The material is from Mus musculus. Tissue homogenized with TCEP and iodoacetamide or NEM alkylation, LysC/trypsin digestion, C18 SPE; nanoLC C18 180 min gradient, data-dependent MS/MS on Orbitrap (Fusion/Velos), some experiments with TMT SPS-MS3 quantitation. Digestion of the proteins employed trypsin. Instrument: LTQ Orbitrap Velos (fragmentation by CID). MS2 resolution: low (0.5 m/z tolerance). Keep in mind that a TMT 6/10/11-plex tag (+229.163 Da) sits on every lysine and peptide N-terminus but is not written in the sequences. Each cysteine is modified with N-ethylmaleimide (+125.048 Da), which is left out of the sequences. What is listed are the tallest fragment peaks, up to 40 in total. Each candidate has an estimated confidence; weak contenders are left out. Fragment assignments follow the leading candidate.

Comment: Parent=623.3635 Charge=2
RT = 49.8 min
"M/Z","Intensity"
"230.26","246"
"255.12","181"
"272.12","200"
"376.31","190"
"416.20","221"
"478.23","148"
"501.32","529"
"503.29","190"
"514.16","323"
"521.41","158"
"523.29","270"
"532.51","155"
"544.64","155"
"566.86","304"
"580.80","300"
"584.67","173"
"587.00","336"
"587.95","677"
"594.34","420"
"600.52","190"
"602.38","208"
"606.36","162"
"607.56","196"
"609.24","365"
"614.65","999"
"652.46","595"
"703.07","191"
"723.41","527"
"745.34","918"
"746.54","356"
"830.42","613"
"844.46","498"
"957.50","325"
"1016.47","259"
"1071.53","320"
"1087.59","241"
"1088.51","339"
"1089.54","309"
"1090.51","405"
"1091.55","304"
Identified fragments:
* 501.32 = y4
* 830.42 = y7 +SLE
* 416.20 = b1 +W
* 503.29 = b2 +S
* 745.34 = b4 +LE
* 844.46 = b5 +V
* 957.50 = b6 +L
* 1071.53 = b7 +N
* 272.12 = y2-NH3
* 614.65 = precursor-H2O++
Assignment: WSLEVLNR
How sure: 99%
Modifications: only the fixed ones | Formula: C54[13C]4H93N14[15N]O15 | Theoretical neutral mass: 1244.7080 Da | Mass error: +3.6 ppm | Explained intensity: 36% | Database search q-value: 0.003 | Protein match: Rab-like protein 3 (Rabl3, Q9D4V7) | Protein's organism: Mus musculus | Precursor neutral mass: 1244.712 Da | Stretches of unproven order: L3-E4